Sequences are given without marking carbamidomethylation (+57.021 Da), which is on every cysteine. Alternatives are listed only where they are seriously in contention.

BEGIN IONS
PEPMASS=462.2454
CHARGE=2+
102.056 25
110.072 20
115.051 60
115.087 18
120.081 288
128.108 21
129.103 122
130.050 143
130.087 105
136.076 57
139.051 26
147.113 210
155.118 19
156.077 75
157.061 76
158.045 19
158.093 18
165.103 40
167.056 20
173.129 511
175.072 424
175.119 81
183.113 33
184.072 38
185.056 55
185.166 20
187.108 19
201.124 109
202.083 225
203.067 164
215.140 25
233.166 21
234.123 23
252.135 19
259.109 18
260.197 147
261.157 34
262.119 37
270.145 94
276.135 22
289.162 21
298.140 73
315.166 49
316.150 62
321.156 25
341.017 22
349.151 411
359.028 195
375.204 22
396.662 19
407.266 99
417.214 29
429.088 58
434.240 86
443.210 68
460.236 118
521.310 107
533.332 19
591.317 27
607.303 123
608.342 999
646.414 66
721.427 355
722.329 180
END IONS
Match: DSISNFIK (firm)
Chemical formula: C41H66N10O14
Calculated mass: 922.4760 Da
Protein match: Uncharacterized protein (Tb07.26A24.470, Q57X86)
Organism: Trypanosoma brucei
Precursor neutral mass: 922.476 Da
Matched peaks: 120.08 imm. F, 129.10 y1-H2O, 130.09 y1-NH3, 147.11 y1, 173.13 SI-CO internal, 175.07 a2, 183.11 SI-H2O internal, 184.07 SN-H2O internal, 185.06 b2-H2O, 201.12 SI internal, 202.08 SN internal, 203.07 b2, 234.12 NF-CO internal, 260.20 y2, 261.16 y4²⁺, 262.12 NF internal, 298.14 b3-H2O, 315.17 ISN internal, 316.15 b3, 349.15 SNF internal, 375.20 NFI internal, 407.27 y3, 521.31 y4, 591.32 y5-NH3, 608.34 y5, 721.43 y6

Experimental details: This sample is of Trypanosoma brucei origin. The sample: material: cells; time: bloodstream form. The digesting enzyme was trypsin. Instrument = Q Exactive. Charge deconvolution was applied to those fragments whose charge was readable.